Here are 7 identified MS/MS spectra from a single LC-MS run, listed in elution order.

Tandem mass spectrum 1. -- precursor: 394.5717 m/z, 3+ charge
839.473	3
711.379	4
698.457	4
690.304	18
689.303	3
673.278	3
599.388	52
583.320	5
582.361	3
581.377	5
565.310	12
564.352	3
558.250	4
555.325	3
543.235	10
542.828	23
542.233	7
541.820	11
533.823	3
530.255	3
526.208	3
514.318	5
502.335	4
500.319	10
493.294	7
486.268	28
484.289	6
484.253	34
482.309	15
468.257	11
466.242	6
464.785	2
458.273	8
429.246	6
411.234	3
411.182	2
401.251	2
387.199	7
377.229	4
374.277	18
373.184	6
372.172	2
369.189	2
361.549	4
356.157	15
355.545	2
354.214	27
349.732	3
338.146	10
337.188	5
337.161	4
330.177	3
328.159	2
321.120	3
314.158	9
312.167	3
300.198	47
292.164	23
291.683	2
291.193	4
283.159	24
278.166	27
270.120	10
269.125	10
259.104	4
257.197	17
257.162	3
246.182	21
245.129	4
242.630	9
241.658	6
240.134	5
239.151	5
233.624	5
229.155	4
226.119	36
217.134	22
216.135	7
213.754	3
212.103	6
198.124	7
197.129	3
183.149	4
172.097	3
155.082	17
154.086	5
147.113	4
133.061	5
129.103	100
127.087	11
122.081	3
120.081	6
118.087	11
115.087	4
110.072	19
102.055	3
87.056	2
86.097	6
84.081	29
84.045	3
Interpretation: PGGGSKVPQKKV 99%
Formula: C52H92N16O15
Mass error: +0.4 ppm
Bonds covered: 11 of 11
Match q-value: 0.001
Measured neutral mass: 1180.693 Da
Annotation: Q-NH3 immonium at 84.045, K-NH3 immonium at 84.081, y1 at 118.087, a2 at 127.087, b2 at 155.082, b3 at 212.103, y2-NH3 at 229.155, b6-H2O++ at 233.624, b6++ at 242.630, y2 at 246.182, int. GGGS at 259.104, b4 at 269.125, b7-H2O++ at 283.159, y5-NH3++ at 291.683, b7++ at 292.164, y5++ at 300.198, int. GGSK at 330.177, b5-H2O at 338.146, y6++ at 349.732, int. PQK at 354.214, b5 at 356.157, y3 at 374.277, b6-H2O at 466.242, int. PQKK at 482.309, b6 at 484.253, y4 at 502.335, y10++ at 514.318, y11-H2O++ at 533.823, y11++ at 542.828, a7 at 555.325, b7-H2O at 565.310, y5-NH3 at 582.361, b7 at 583.320, y5 at 599.388, y6 at 698.457

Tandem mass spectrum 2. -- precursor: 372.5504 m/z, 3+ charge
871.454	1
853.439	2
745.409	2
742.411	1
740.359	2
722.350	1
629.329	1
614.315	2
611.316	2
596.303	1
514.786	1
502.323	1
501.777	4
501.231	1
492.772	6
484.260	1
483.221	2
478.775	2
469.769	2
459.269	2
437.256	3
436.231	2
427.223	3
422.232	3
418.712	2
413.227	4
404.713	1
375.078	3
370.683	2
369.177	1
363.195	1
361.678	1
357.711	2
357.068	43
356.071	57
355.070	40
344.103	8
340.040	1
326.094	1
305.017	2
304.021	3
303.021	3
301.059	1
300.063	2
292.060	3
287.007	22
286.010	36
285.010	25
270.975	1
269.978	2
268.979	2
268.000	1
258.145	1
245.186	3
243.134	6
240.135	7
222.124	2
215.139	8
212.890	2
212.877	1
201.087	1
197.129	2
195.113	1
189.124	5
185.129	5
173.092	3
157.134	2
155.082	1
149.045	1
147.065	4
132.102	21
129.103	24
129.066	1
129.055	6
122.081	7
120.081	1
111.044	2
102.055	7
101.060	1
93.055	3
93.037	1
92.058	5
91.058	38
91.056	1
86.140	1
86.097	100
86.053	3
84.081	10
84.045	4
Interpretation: LEKENKELL 99%
Formula: C49H86N12O17
Mass error: +5.4 ppm
Bonds covered: 7 of 8
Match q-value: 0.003
Measured neutral mass: 1114.629 Da
Annotation: E-H2O immonium at 84.045, K-NH3 immonium at 84.081, L/I immonium at 86.097, E immonium at 102.055, y1 at 132.102, a2 at 215.139, b2 at 243.134, y2 at 245.186, b6-NH3++ at 363.195, b7-H2O++ at 427.223, b7++ at 436.231, y7++ at 437.256, b8-NH3++ at 484.260, b8++ at 492.772, int. EKEN at 501.231, y8++ at 501.777, y4 at 502.323, b5-H2O at 596.303, b5 at 614.315, b6 at 742.411, y6 at 745.409, b7-H2O at 853.439, b7 at 871.454

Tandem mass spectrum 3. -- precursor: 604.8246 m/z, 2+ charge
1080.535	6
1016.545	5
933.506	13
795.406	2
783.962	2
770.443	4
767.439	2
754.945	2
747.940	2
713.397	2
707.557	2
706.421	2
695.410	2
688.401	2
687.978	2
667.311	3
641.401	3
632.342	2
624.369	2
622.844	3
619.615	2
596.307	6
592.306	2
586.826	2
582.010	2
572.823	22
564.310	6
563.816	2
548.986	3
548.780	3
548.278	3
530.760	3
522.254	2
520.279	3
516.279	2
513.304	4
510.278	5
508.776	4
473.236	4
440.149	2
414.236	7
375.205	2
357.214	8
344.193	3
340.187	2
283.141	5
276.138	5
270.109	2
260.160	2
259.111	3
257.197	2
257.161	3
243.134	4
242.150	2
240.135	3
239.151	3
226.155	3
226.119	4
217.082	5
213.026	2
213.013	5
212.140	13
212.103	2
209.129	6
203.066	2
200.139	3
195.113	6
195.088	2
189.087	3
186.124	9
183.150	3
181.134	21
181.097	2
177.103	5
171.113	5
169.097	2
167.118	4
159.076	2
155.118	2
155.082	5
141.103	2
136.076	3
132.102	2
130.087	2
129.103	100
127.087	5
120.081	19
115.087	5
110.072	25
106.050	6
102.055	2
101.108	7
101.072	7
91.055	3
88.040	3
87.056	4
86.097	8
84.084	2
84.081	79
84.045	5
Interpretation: KM[+15.9949]YEKVGPQL 99%
Formula: C54H89N13O16S
Mass error: +6.2 ppm
Bonds covered: 9 of 9
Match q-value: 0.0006
Measured neutral mass: 1207.635 Da
Annotation: E-H2O immonium at 84.045, K-NH3 immonium at 84.081, L/I immonium at 86.097, Q immonium at 101.072, a1 at 101.108, E immonium at 102.055, y1 at 132.102, Y immonium at 136.076, b2-CH4SO at 212.140, y2-H2O at 242.150, y2-NH3 at 243.134, b2-NH3 at 259.111, y2 at 260.160, b2 at 276.138, y3-NH3 at 340.187, y3 at 357.214, b3-CH4SO at 375.205, y4 at 414.236, y5 at 513.304, b9-NH3++ at 530.760, p-CH4SO++ at 572.823, p-NH3++ at 596.307, y6-NH3 at 624.369, b5-CH4SO at 632.342, y6 at 641.401, y7 at 770.443, b6 at 795.406, y8 at 933.506, y9-CH4SO at 1016.545, y9 at 1080.535

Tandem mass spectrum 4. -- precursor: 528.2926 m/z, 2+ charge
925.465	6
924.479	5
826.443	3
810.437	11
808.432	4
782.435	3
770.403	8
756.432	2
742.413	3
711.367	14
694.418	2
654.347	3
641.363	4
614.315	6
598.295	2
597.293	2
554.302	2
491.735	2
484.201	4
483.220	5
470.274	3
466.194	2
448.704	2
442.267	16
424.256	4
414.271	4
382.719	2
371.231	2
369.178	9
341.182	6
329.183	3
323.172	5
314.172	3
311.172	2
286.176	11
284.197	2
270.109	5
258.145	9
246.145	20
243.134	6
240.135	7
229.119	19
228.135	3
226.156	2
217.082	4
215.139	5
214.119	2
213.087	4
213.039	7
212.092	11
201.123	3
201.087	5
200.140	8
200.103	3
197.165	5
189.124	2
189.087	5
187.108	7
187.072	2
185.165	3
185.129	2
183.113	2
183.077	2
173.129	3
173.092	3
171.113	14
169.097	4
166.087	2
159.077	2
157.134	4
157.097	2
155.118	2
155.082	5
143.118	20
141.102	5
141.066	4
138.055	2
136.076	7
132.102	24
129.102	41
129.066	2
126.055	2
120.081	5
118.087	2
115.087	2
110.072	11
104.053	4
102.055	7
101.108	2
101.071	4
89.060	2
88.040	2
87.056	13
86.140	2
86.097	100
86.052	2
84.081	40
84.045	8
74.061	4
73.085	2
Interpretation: KEALPDGVNI 99%
Formula: C46H78N12O16
Mass error: +4.5 ppm
Bonds covered: 7 of 9
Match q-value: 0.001
Measured neutral mass: 1054.571 Da
Annotation: E-H2O immonium at 84.045, K-NH3 immonium at 84.081, L/I immonium at 86.097, N immonium at 87.056, D immonium at 88.040, a1 at 101.108, E immonium at 102.055, y1 at 132.102, y2-H2O at 228.135, y2-NH3 at 229.119, b2-H2O at 240.135, y2 at 246.145, b2 at 258.145, int. PDG at 270.109, b3-H2O at 311.172, int. EAL at 314.172, b3 at 329.183, int. PDGV at 369.178, a4 at 414.271, b4-H2O at 424.256, b4 at 442.267, int. PDGVN at 483.220, y6-NH3 at 597.293, y6 at 614.315, b6 at 654.347, b7 at 711.367, b8 at 810.437, b9 at 924.479

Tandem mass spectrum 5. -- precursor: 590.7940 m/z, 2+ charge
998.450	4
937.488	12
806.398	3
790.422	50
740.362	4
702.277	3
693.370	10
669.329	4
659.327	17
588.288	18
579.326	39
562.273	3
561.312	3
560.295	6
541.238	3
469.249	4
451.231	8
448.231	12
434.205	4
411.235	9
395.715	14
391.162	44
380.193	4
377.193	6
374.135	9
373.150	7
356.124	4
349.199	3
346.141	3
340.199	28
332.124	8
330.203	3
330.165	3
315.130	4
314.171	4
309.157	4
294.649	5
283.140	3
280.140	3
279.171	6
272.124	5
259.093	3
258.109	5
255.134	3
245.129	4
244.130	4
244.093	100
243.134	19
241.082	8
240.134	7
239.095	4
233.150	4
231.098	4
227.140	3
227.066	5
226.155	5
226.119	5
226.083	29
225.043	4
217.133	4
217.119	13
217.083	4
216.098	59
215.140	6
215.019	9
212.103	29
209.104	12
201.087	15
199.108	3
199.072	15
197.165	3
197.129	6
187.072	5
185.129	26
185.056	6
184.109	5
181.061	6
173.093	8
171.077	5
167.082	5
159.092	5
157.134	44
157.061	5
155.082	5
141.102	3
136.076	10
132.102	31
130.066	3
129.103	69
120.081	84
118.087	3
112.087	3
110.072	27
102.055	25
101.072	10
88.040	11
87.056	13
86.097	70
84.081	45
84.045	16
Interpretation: NEFPNPAAHAL 99%
Formula: C53H77N15O16
Mass error: +5.2 ppm
Bonds covered: 7 of 10
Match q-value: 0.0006
Measured neutral mass: 1179.573 Da
Annotation: E-H2O immonium at 84.045, L/I immonium at 86.097, a1 at 87.056, E immonium at 102.055, H immonium at 110.072, F immonium at 120.081, y1 at 132.102, int. PN-CO at 184.109, int. AH at 209.104, int. PN at 212.103, a2 at 216.098, int. FP-CO at 217.133, b2-H2O at 226.083, b2-NH3 at 227.066, int. PAA at 240.134, b2 at 244.093, int. FP at 245.129, int. AAH at 280.140, int. NPA at 283.140, int. PNP at 309.157, y3 at 340.199, b3-H2O at 373.150, b3-NH3 at 374.135, int. PAAH at 377.193, int. PNPA at 380.193, b3 at 391.162, y8++ at 395.715, y4 at 411.235, int. PAAHA at 448.231, int. PNPAA at 451.231, y9++ at 469.249, y6 at 579.326, int. PNPAAH at 588.288, y7 at 693.370, y8 at 790.422, y9 at 937.488
Another precursor seems to contribute: ALEEADKM[+15.9949]FL (2+), giving b2 at 185.129, y2 at 279.171, b3 at 314.171, y5 at 669.329, y6 at 740.362, y8 at 998.450

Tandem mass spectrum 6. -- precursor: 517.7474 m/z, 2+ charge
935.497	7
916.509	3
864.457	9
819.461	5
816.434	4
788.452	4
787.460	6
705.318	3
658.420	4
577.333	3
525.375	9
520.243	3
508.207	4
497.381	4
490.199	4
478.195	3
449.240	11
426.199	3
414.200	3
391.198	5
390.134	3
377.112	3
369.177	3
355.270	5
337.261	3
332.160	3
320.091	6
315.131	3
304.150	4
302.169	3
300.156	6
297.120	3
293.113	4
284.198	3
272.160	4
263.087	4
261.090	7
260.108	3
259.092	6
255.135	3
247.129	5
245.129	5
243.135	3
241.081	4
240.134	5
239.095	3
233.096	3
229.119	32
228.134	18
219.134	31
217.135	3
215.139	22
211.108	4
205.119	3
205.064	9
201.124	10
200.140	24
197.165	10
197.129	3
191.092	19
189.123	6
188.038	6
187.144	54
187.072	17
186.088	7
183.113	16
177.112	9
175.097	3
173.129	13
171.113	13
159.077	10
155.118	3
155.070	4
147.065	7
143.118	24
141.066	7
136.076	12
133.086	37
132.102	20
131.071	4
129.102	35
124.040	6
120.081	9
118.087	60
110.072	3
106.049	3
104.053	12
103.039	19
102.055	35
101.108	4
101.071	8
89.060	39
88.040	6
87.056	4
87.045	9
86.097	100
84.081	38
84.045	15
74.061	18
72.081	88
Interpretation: GELNIGM[+15.9949]DGL 99%
Formula: C42H71N11O17S
Mass error: +5.1 ppm
Bonds covered: 7 of 9
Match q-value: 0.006
Measured neutral mass: 1033.480 Da
Annotation: E-H2O immonium at 84.045, L/I immonium at 86.097, N immonium at 87.056, D immonium at 88.040, E immonium at 102.055, M immonium at 104.053, y1 at 132.102, a2 at 159.077, y2-H2O at 171.113, b2 at 187.072, y2 at 189.123, a3 at 272.160, b3 at 300.156, y3 at 304.150, b4 at 414.200, y5-H2O at 490.199, y5 at 508.207

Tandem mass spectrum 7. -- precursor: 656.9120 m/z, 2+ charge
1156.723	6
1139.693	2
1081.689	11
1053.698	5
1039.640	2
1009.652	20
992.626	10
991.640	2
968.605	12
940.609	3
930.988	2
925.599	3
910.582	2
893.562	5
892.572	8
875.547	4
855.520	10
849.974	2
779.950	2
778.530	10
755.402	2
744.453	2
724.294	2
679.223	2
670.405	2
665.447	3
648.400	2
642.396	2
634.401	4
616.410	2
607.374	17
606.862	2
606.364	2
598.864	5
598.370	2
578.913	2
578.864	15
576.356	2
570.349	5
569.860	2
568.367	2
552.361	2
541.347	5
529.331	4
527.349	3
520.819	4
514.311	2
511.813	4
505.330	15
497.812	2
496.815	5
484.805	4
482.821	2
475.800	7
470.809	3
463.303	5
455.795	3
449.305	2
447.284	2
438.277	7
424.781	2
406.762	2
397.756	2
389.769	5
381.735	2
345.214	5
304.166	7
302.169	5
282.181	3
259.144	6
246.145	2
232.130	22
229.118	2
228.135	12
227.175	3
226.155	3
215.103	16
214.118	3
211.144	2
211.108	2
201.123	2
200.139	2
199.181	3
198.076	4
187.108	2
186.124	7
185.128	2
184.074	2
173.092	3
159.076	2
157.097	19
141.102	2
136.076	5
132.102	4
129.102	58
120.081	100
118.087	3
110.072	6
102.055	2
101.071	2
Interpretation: GVFPLRGKILNV 99%
Formula: C62H105N17O14
Mass error: +5.1 ppm
Bonds covered: 7 of 11
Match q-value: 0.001
Measured neutral mass: 1311.809 Da
Annotation: y1 at 118.087, F immonium at 120.081, a2 at 129.102, b2 at 157.097, int. GK at 186.124, int. IL-CO at 199.181, int. LN-CO at 200.139, int. PL at 211.144, y2-H2O at 214.118, y2-NH3 at 215.103, int. IL at 227.175, int. LN at 228.135, y2 at 232.130, b3 at 304.166, y3 at 345.214, b9-H2O++ at 475.800, b9++ at 484.805, y9-NH3++ at 496.815, y9++ at 505.330, int. FPLR at 514.311, b10++ at 541.347, int. PLRGK at 552.361, y10-NH3++ at 570.349, y10++ at 578.864, b11++ at 598.370, p-NH3++ at 648.400, int. PLRGKI at 665.447, b6 at 670.405, b8 at 855.520, a9 at 940.609, b9 at 968.605, y9-NH3 at 992.626, y9 at 1009.652, a10 at 1053.698, b10 at 1081.689, y10-NH3 at 1139.693, y10 at 1156.723

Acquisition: This one is from Homo sapiens. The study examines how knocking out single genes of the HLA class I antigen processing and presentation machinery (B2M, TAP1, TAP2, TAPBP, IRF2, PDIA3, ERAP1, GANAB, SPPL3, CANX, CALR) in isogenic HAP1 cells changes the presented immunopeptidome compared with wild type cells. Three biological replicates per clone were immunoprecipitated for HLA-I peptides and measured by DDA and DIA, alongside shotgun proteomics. Recorded for this sample: strain: HAP1; material: cultured cells; extract: HLA class I immunopeptides (W6/32 immunoprecipitation). A protease was not used on the sample before the peptides were measured. For these measurements the instrument was Q Exactive HF and fragmentation was done by HCD.